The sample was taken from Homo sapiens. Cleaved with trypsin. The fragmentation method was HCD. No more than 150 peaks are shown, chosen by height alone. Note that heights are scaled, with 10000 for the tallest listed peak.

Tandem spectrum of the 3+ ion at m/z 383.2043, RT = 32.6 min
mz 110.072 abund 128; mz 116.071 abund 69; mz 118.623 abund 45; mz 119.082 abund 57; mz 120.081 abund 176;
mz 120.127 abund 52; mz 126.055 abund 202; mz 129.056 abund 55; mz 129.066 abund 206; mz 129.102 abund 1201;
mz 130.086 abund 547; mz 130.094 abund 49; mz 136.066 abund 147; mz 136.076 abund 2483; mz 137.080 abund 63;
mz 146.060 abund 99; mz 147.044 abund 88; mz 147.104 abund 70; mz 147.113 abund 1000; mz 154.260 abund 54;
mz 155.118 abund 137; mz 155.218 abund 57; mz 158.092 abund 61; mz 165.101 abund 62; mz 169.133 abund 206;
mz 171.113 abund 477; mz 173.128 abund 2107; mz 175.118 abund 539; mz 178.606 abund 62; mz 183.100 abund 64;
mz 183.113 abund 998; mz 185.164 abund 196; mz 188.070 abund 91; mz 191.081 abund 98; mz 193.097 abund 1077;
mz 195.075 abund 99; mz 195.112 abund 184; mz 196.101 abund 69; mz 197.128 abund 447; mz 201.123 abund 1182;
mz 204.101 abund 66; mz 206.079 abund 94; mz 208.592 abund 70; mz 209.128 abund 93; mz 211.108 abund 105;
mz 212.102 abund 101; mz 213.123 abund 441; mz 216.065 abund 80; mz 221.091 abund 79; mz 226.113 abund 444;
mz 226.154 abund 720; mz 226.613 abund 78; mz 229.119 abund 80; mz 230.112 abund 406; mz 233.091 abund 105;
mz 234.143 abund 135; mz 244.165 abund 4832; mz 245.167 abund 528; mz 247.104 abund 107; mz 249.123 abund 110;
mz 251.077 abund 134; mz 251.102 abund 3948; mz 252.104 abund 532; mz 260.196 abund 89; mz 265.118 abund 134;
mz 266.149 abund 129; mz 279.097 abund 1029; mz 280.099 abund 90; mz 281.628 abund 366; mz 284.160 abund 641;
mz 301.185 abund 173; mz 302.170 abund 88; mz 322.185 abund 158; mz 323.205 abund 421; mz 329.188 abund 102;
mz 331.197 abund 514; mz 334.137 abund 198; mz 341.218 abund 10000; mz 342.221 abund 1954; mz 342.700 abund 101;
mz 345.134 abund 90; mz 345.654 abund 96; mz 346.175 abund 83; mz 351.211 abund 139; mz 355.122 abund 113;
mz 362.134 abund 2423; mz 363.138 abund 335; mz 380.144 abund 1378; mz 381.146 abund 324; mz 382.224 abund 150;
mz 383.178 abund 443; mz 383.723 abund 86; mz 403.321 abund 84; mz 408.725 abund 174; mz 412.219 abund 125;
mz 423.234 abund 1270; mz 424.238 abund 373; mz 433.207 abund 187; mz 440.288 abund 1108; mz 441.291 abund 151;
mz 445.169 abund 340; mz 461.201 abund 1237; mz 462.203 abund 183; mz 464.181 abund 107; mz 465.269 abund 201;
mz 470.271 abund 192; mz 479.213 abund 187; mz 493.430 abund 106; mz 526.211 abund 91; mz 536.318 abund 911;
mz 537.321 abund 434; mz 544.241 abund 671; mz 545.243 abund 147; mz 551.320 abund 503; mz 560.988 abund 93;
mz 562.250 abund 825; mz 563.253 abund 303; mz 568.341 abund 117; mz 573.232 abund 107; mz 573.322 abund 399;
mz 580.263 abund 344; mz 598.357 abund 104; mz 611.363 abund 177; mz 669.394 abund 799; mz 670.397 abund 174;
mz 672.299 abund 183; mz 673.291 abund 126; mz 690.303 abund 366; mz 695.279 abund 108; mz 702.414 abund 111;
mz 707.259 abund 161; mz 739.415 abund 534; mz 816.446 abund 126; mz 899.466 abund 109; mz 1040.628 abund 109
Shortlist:
1. DYTVTQVPPK, probability 0.99
Molecular formula: C52H82N12O17
Mass error: -0.9 ppm
Share of listed intensity explained: 73%
Protein: BTB/POZ domain-containing protein KCTD17 (KCTD17, Q8N5Z5)
Taxon: Homo sapiens
Neutral mass: 1146.591 Da
Assigned peaks: y1-H2O (129.102), y1-NH3 (130.086), imm(Y) (136.076), imm(Y) isotope (137.080), y1 (147.113), int VP-CO (169.133), y3++ (171.113), int TV-CO (173.128), int TV-H2O (183.113), int PP (195.112), int VP (197.128), int TV (201.123), int TQ-H2O (212.102), y2-H2O (226.154), int TQ (230.112), y2 (244.165), y2 isotope (245.167), a2 (251.102), a2 isotope (252.104), int YT (265.118), b2 (279.097), b2 isotope (280.099), int TVT-H2O (284.160), int TVT (302.170), y3-H2O (323.205), y3 (341.218), y3 isotope (342.221), b3-H2O (362.134), b3-H2O isotope (363.138), b3 (380.144), b3 isotope (381.146), y4 (440.288), y4 isotope (441.291), b4-H2O (461.201), b4-H2O isotope (462.203), b4 (479.213), y5-NH3 (551.320), b5-H2O (562.250), b5-H2O isotope (563.253), y5 (568.341), b5 (580.263), y6 (669.394), y6 isotope (670.397), b6-H2O (690.303)